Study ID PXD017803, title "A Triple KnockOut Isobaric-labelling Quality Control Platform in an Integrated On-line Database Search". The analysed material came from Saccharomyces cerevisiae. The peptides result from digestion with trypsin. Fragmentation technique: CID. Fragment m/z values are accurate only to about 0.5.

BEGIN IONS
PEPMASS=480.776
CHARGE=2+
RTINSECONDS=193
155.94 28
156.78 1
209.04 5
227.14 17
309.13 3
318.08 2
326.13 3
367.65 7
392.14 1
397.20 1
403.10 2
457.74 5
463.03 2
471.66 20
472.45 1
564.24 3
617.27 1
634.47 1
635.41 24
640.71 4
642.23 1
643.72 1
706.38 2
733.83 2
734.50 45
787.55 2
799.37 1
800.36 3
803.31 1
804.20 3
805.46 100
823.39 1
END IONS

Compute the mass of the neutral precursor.
Subtract 1.00728 from the m/z and multiply the result by 2: 959.537 Da.

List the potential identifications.
- (+304.21)-SATAVAH - 99%

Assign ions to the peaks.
{"b6": 805.46, "b5": 734.50, "y1": 155.94, "b4": 635.41, "prec-H2O++": 471.66, "y2": 227.14, "y2-H2O": 209.04, "b3": 564.24, "y3-NH3": 309.13, "y3": 326.13}

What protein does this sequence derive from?
Small ribosomal subunit protein uS9A (RPS16A, P0CX51), residues 15 to 21.

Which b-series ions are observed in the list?
b3, b4, b5 and b6.